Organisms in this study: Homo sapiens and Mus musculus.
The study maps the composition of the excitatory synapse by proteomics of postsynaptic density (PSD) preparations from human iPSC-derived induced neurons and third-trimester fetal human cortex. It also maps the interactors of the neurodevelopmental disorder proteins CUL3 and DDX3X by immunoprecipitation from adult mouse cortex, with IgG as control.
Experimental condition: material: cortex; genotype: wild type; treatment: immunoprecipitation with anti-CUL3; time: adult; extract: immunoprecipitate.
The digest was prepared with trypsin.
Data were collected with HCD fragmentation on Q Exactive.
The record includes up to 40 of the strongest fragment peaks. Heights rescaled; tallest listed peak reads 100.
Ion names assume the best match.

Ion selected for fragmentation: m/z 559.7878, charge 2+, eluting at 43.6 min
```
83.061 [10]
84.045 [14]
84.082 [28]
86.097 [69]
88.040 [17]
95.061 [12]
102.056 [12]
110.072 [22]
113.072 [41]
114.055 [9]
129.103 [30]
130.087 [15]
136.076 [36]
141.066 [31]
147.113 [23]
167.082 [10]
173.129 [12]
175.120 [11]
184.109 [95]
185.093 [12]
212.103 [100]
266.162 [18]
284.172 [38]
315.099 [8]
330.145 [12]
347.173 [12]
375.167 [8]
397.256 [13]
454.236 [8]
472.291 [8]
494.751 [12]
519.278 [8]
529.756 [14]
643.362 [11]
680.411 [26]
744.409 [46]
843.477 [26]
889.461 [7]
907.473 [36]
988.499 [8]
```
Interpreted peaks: {"y1+ +K": 147.113, "y2+ +H": 284.172, "y3+ +L": 397.256, "y5+ +M[Oxidation]V": 643.362, "y6+ +T": 744.409, "y7+ +Y": 907.473, "y7++": 454.236, "b1+ +[Delta:H(2)C(2)]-N": 141.066, "b2+ +A": 212.103, "b3+ +Y": 375.167, "y1-H2O+": 129.103, "y1-NH3+": 130.087, "y2-H2O+": 266.162, "y6-CH4SO+": 680.411, "y7-CH4SO+": 843.477, "y7-H2O+": 889.461, "a1+": 113.072, "a2+": 184.109, "a3+": 347.173, "imm. K-NH3": 84.082, "imm. L/I": 86.097, "imm. H": 110.072, "imm. Y": 136.076}
Candidate sequences:
#1 [Delta:H(2)C(2)]-NAYTM[Oxidation]VLHK	85%
Mods: an acetaldehyde adduct on the N-terminus and oxidation on M5
Error: +1.8 ppm
Explained intensity: 80%
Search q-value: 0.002
Precursor neutral mass: 1117.561 Da
Residues whose order the peaks leave open: M5-V6